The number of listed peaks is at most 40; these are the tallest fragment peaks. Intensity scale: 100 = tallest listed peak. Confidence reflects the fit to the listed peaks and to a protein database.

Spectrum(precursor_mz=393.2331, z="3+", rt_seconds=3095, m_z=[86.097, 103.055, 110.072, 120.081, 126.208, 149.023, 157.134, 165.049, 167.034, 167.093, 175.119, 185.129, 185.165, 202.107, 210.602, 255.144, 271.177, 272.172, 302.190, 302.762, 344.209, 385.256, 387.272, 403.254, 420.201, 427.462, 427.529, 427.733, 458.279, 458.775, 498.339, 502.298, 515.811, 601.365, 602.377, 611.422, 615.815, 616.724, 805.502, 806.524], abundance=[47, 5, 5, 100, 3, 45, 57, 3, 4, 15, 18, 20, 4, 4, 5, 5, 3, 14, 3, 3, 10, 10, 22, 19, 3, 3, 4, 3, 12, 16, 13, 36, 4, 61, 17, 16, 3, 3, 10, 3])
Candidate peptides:
  FPQH[+57.0215]LLLPR (90%)
Molecular formula: C56H88N16O12
Precursor mass error: +0.6 ppm
Backbone bonds with an ion: 7 of 8
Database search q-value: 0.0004
Stretches of unproven order: P2-Q3
Labelled peaks:
120.081 imm F
86.097 imm L/I
403.254 y6 2+
175.119 y1
458.775 y7-NH3 2+
611.422 y5
272.172 y2
498.339 y4
805.502 y6
385.256 y3
344.209 y8 3+
110.072 imm H
255.144 y2-NH3
515.811 y8 2+
420.201 internal PQH[+57.0215]

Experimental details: Sampled organism(s): Drosophila melanogaster. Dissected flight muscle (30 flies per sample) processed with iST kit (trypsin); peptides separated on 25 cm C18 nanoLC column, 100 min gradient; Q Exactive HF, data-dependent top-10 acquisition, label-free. Sample details: material: flight muscle. The enzyme used for digestion was trypsin. Fragmentation: HCD; instrument: Q Exactive HF.